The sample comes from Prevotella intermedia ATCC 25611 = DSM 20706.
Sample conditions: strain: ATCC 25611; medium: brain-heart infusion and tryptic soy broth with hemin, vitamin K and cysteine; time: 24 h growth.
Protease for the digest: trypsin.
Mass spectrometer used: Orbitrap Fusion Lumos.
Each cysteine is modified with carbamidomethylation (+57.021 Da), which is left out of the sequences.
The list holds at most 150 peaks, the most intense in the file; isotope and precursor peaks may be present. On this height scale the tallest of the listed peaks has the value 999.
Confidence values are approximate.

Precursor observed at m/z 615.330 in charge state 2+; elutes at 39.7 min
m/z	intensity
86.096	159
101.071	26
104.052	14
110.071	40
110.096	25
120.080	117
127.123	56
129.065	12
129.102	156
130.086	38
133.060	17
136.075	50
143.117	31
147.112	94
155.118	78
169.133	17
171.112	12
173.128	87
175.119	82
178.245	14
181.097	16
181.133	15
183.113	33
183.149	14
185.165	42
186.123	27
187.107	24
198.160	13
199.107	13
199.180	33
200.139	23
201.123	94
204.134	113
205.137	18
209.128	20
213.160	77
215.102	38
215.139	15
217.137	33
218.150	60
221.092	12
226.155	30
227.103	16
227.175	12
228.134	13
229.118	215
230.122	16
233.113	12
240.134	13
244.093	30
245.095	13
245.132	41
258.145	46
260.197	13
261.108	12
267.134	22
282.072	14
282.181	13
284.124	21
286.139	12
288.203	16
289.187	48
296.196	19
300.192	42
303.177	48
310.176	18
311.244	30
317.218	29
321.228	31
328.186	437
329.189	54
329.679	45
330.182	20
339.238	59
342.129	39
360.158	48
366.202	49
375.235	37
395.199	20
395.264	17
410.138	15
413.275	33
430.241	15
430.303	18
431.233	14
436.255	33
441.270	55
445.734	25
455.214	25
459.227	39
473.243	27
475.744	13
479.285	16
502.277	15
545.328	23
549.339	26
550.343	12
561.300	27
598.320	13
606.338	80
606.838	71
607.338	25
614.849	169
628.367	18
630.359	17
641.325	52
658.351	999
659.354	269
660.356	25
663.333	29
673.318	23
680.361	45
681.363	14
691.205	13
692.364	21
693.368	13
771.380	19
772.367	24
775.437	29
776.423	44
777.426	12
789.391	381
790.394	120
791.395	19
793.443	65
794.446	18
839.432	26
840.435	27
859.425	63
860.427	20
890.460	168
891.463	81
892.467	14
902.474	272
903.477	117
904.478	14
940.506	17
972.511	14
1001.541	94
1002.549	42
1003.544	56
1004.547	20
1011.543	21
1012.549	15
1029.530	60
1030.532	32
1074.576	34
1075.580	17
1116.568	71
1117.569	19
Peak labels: 86.10 is imm(L/I), 104.05 is imm(M), 175.12 is y(1), 185.17 is VL-CO internal, 187.11 is DV-CO internal, 201.12 is a(2), 213.16 is VL internal, 215.10 is DV internal, 217.14 is LM-CO internal, 229.12 is b(2), 230.12 is b(2) 13C, 245.13 is LM internal, 284.12 is PGE internal, 300.19 is a(3), 310.18 is b(3)-H2O, 328.19 is b(3), 329.19 is b(3) 13C, 329.68 is y(6)²⁺, 330.18 is y(6)²⁺ 13C, 375.24 is y(3), 395.20 is y(7)²⁺, 413.28 is a(4), 441.27 is b(4), 459.23 is DVLM internal, 561.30 is y(5), 641.33 is y(6)-NH3, 658.35 is y(6), 659.35 is y(6) 13C, 660.36 is y(6) 13C2, 771.38 is y(7)-H2O, 772.37 is y(7)-NH3, 789.39 is y(7), 790.39 is y(7) 13C, 791.40 is y(7) 13C2, 902.47 is y(8), 903.48 is y(8) 13C, 904.48 is y(8) 13C2, 1001.54 is y(9), 1002.55 is y(9) 13C, 1116.57 is y(10), 1117.57 is y(10) 13C
Proposed peptide: IDVLMPGETVR, 0.99
Mods: none | Molecular formula: C53H92N14O17S | Theoretical neutral mass: 1228.6486 Da | Bond coverage: 8 of 10 | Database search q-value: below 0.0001 | Neutral mass: 1228.645 Da